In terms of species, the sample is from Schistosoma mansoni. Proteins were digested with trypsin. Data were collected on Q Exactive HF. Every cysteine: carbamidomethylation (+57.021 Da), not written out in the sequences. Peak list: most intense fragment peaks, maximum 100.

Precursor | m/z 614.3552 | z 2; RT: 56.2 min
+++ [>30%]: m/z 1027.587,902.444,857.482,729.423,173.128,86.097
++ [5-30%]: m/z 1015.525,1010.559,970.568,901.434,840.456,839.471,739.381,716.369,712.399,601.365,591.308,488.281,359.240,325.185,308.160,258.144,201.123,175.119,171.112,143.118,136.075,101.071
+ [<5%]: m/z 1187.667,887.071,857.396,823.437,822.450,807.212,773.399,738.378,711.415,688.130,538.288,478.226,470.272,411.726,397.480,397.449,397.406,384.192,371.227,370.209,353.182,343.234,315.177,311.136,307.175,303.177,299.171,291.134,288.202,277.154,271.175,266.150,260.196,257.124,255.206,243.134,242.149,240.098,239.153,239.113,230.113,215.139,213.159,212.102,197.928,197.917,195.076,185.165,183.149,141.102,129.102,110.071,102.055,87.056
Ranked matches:
* SIGIQQLEAIR, probability 99%
Elemental formula: C53H94N16O17
Calculated monoisotopic mass: 1226.6983 Da
Precursor mass error: -2.0 ppm
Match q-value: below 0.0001
Neutral mass: 1226.696 Da
Order taken from the database: S1-I2
Marked peaks: 86.10 [imm. L/I] | 101.07 [imm. Q] | 102.06 [imm. E] | 143.12 [internal IG-28] | 171.11 [internal IG] | 173.13 [a2] | 175.12 [y1] | 201.12 [b2] | 215.14 [internal LE-28] | 242.15 [internal IQ] | 243.13 [internal LE] | 257.12 [internal QQ] | 258.14 [b3] | 271.18 [y2-17] | 288.20 [y2] | 299.17 [internal GIQ] | 343.23 [a4] | 359.24 [y3] | 370.21 [internal IQQ] | 371.23 [b4] | 470.27 [y4-18] | 488.28 [y4] | 601.37 [y5] | 711.42 [y6-18] | 712.40 [y6-17] | 729.42 [y6] | 839.47 [y7-18] | 840.46 [y7-17] | 857.48 [y7] | 970.57 [y8] | 1010.56 [y9-17] | 1027.59 [y9]
Further peaks fit a co-eluting peptide: NPIYFLSTDR/2 at m/z 613.31, with 212.10 [b2] | 325.19 [b3] | 478.23 [y4] | 591.31 [y5] | 738.38 [y6] | 901.43 [y7]